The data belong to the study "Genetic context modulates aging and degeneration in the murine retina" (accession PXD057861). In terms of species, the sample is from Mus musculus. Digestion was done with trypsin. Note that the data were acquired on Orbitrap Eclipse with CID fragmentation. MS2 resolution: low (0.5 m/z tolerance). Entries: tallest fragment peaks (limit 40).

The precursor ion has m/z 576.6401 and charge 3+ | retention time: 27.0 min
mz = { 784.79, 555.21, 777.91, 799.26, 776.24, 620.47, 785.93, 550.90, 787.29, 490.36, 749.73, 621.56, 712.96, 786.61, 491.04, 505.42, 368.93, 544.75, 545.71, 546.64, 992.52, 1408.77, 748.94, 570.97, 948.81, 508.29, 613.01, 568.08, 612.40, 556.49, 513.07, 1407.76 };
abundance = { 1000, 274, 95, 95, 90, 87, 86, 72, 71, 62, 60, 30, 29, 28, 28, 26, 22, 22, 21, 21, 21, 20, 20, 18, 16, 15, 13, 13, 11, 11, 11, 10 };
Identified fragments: 368.93 is y3^2, 490.36 is y5^2, 505.42 is b2, 555.21 is y6^2, 620.47 is b3, 621.56 is b3+i, 712.96 is b7^2, 992.52 is b6
First choice: [+304.2071]-AEDENEK[+304.2071]ER
Confidence: firm, 99%
Mods: a TMTpro tag on the N-terminus and a TMTpro tag on K7 | Matched intensity: 23% | Backbone bonds with an ion: 5 of 8 | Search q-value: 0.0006 | Protein match: Proteasome adapter and scaffold protein ECM29 (Ecpas, Q6PDI5) | Protein positions: 1672-1680 | Organism: Mus musculus